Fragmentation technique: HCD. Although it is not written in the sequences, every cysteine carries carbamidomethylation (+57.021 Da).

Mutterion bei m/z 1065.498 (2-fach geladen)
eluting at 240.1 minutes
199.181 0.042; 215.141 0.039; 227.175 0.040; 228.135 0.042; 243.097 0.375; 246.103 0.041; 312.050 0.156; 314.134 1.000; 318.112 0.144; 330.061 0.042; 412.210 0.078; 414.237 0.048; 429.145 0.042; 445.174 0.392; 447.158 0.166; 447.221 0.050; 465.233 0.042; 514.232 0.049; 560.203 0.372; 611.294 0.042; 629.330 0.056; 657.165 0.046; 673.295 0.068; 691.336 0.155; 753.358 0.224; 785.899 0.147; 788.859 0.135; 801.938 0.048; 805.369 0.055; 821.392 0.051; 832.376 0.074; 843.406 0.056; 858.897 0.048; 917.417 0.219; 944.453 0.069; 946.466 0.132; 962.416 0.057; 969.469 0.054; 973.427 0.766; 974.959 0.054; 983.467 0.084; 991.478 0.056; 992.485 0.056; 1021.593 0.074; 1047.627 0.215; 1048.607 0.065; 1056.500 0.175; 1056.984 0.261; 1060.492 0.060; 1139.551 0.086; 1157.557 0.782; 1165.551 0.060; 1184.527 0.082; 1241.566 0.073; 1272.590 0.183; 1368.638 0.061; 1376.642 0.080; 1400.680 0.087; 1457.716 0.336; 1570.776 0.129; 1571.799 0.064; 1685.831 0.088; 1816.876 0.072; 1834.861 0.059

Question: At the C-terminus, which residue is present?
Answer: Phenylalanine, F.

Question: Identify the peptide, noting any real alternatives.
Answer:
  [Acetyl]-AEAMDLGKDPNGPTHSSTLF 99%

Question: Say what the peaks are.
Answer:
691.336 → y6
946.466 → y9
1060.492 → y10
1157.557 → y11
1272.590 → y12
1400.680 → y13
1457.716 → y14
1570.776 → y15
785.899 → y15^2
1685.831 → y16
843.406 → y16^2
1816.876 → y17
944.453 → y18^2
243.097 → b2
314.134 → b3
445.174 → b4
560.203 → b5
673.295 → b6
973.427 → b9
1184.527 → b11
1241.566 → b12
788.859 → b15^2
832.376 → b16^2
1139.551 → y11-18
917.417 → b18-18^2
1056.500 → prec-18^2
1056.984 → prec-17^2
215.141 → internal TL
318.112 → internal AMD
414.237 → internal DLGK
447.158 → internal EAMD

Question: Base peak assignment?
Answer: Identity of m/z 314.134: b3 - the first 3 residues (AEA), charge 1+.

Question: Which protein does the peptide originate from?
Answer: Telomeric repeat-binding factor 2-interacting protein 1 (TERF2IP, Q9NYB0), residues 2 to 21.

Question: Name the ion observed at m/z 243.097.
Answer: The peak at m/z 243.097 comes from b2, that is, the first 2 residues (AE), charge 1+.